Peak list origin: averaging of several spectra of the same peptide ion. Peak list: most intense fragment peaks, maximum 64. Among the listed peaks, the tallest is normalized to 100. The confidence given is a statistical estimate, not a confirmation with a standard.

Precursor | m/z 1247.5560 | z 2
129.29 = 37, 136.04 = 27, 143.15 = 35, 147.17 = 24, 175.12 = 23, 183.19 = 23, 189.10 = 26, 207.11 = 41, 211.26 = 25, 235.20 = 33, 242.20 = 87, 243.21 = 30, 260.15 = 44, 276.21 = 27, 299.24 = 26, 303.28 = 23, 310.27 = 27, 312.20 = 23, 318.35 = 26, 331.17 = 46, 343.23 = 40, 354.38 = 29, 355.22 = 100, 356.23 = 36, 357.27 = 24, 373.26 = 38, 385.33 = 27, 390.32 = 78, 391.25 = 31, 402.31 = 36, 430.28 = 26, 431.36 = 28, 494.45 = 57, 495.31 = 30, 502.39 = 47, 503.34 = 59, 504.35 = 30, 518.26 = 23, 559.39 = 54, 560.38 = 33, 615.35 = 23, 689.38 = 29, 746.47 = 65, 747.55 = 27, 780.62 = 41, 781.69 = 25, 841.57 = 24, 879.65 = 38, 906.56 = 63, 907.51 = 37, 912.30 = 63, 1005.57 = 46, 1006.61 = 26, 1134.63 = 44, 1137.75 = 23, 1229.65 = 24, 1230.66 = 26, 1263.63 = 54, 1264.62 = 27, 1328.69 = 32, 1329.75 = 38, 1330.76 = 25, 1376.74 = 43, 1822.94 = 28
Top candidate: MGAAVGQDC(cam)DLLEEVC(cam)GWINEK
Chance of being right: 0.99
PTMs: carbamidomethylation on C9 and carbamidomethylation on C16 | Intensity explained: 43% | Backbone bonds with an ion: 16 of 21 | Residues the ladder does not order: M1-G2, G6-Q7, D8-L11
Peak labels: 147.17 y1; 189.10 b2; 242.20 b3-H2O; 260.15 b3; 276.21 y2; 303.28 a4; 331.17 b4; 373.26 y3-NH3; 390.32 y3; 402.31 a5; 430.28 b5; 503.34 y4; 615.35 b7; 689.38 y5; 746.47 y6; 747.55 y6 iso1; 906.56 y7; 907.51 y7 iso1; 1005.57 y8; 1006.61 y8 iso1; 1134.63 y9; 1263.63 y10; 1264.62 y10 iso1; 1376.74 y11

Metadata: Sample organism: Zea mays. Peptide fragmentation: HCD. Fragments were measured at unit resolution, so match them within 0.5 m/z.